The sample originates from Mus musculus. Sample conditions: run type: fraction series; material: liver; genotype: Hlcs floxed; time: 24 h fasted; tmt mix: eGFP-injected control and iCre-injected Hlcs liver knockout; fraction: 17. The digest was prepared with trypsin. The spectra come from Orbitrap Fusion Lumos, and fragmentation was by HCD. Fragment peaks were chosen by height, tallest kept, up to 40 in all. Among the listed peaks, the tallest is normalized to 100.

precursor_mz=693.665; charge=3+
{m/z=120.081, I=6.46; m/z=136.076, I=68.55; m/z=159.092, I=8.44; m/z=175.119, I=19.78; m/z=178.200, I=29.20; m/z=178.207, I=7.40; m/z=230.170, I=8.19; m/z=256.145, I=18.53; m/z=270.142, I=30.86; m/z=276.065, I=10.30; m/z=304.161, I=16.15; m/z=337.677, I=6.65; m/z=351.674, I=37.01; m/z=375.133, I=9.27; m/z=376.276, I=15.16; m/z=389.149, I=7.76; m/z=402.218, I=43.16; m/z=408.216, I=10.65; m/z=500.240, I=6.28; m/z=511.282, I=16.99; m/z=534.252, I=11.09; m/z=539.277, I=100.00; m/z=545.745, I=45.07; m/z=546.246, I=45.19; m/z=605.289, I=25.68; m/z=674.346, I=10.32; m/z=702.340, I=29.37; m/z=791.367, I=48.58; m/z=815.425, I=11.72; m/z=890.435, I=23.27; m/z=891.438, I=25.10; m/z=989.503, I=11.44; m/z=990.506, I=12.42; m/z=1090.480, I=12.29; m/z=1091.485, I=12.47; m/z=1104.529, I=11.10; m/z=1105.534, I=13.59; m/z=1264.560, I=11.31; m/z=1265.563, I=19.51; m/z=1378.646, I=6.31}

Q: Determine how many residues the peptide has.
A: It contains 15 residues.

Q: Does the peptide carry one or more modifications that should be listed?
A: Yes. Modification entry: a TMT 6/10/11-plex tag on the N-terminus and carbamidomethylation on C6.

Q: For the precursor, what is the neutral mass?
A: Using (m/z − 1.00728) × 3, the mass is 2077.973 Da.

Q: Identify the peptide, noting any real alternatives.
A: (tmt)-GDHYLC(cam)DVVWATEER - 99%

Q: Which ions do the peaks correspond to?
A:
  539.277 b3
  136.076 imm(Y)
  791.367 y6
  546.246 b7++ 13C
  545.745 b7++
  402.218 b2
  351.674 b4++
  270.142 b3++
  702.340 b4
  605.289 y5
  891.438 y7 13C
  890.435 y7
  175.119 y1
  511.282 a3
  304.161 y2
  1105.534 y9 13C
  1091.485 b7 13C
  990.506 y8 13C
  1090.480 b7
  815.425 b5
  989.503 y8
  1264.560 y10
  1104.529 y9
  534.252 y4
  408.216 b5++
  674.346 a4
  276.065 internal C(cam)D
  375.133 internal C(cam)DV
  159.092 imm(W)
  230.170 whole tag
  389.149 internal LC(cam)D